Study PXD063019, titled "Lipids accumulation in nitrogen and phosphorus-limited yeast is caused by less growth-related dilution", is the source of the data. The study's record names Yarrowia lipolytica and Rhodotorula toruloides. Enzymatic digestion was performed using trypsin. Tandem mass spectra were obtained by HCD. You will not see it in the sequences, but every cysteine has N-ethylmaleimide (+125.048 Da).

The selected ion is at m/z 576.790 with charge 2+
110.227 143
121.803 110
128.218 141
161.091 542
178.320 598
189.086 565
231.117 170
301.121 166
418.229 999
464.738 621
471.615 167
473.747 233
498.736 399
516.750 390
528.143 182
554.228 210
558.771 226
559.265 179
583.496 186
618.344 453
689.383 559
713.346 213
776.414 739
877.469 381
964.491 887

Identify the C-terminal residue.
K (lysine).

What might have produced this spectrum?
TSSTSASLPSSK
Assignment confidence: 99%

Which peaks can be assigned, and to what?
418.229 y4, 964.491 y10, 776.414 y8, 189.086 b2, 689.383 y7, 161.091 a2, 618.344 y6, 877.469 y9, 473.747 y10-H2O++

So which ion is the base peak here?
The identity of the m/z 418.229 peak is y4: the last 4 residues (PSSK), charge 1+.